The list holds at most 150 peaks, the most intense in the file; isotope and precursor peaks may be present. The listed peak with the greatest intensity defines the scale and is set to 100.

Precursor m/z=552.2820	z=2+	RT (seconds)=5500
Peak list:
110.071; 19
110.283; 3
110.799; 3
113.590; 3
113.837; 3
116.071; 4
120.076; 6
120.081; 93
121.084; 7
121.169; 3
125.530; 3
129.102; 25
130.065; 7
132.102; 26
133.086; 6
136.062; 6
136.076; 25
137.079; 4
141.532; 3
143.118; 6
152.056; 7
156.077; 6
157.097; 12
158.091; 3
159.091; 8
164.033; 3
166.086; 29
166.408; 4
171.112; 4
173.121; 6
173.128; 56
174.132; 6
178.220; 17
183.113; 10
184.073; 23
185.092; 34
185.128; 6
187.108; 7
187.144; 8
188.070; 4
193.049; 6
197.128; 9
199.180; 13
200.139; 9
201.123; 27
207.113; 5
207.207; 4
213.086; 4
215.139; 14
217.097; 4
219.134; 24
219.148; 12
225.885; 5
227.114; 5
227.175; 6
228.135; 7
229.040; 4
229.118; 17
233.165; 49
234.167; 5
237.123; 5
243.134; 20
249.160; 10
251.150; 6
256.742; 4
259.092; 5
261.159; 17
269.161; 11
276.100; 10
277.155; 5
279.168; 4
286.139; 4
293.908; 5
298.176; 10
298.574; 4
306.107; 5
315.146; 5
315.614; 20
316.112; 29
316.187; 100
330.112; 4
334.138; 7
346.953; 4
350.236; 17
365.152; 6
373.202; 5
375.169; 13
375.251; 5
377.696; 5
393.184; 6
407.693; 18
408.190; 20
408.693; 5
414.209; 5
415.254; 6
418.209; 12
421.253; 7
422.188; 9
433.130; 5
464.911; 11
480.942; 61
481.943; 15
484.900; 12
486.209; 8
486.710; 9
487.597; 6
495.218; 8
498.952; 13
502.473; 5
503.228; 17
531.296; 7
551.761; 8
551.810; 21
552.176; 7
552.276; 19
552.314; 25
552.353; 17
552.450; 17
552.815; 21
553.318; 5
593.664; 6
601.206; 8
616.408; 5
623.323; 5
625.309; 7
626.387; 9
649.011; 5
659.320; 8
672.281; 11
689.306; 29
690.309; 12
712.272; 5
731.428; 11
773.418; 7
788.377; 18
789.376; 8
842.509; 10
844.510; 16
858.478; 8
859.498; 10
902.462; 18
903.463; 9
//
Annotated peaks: 132.102 -> y(1) +L; 219.134 -> y(2) +S; 316.187 -> y(3) +P; 415.254 -> y(4) +V; 228.135 -> b(2) +NL; 375.169 -> b(3) +M[Oxidation]; 503.228 -> b(4) +Q; 689.306 -> b(5) +W; 788.377 -> b(6) +V; 201.123 -> y(2)-H2O; 298.176 -> y(3)-H2O; 625.309 -> b(5)-CH4SO; 672.281 -> b(5)-NH3; 200.139 -> a(2); 159.091 -> W immonium; 690.309 -> b(5) isotope; 789.376 -> b(6) isotope
Call: NLM[Oxidation]QWVPSL
Reliability: very high, 99%
Elemental formula: C50H78N12O14S
Monoisotopic mass: 1102.5481 Da
Share of listed intensity explained: 19%
Backbone bonds with an ion: 7 of 8
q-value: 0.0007
Observed mass: 1102.549 Da

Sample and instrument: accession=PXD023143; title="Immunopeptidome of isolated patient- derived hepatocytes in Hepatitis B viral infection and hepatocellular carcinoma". Taxon: Homo sapiens. Sample details: extract: HLA-I bound peptides (immunoprecipitation). Measurement was carried out with no protease digestion. Spectra were recorded on Orbitrap Fusion Lumos using HCD fragmentation.